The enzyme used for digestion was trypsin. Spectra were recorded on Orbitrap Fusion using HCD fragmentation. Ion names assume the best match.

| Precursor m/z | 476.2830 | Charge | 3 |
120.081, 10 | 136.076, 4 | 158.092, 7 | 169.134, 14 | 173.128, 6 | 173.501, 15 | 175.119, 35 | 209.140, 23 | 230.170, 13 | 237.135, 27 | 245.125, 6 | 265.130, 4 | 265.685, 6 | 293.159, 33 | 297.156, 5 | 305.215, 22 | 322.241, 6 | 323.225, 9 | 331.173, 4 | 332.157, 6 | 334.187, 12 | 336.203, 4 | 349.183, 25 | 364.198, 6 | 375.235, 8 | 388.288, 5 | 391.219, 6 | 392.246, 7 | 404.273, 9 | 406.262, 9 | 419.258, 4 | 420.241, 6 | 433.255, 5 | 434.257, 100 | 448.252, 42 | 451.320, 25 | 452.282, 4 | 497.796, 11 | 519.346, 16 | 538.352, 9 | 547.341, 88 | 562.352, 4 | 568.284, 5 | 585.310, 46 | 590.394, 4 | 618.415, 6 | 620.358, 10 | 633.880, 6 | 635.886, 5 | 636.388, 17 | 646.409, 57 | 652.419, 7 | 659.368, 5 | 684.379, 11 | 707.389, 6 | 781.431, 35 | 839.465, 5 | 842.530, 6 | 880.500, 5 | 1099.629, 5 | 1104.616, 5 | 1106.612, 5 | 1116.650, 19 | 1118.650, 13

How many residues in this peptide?
10 residues.

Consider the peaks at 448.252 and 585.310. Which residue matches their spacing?
Here the gap is 137.058, a match for histidine (H) with its residue mass of 137.059.

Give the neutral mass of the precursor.
The m/z less the proton mass (1.00728), all multiplied by 3, is 1425.827 Da.

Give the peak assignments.
  175.12 y1
  349.18 y3
  448.25 y4
  585.31 y5
  293.16 y5²⁺
  684.38 y6
  781.43 y7
  391.22 y7²⁺
  880.50 y8
  434.26 b1
  547.34 b2
  646.41 b3
  842.53 b5
  158.09 y1-NH3
  245.13 y2-NH3
  331.17 y3-H2O
  332.16 y3-NH3
  568.28 y5-NH3
  406.26 a1
  519.35 a2
  618.42 a3
  209.14 internal VH-CO
  237.14 internal VH
  334.19 internal PVH
  336.20 internal VHV
  433.26 internal VPVH
  305.22 intact tag

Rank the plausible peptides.
[TMTpro]-EIVPVHVSSR
P(correct): 0.99

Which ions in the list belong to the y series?
y1, y3, y4, y5, y6, y7 and y8.

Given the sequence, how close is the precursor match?
Computed m/z 476.2828, giving +0.5 ppm error.

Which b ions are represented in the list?
b1, b2, b3 and b5.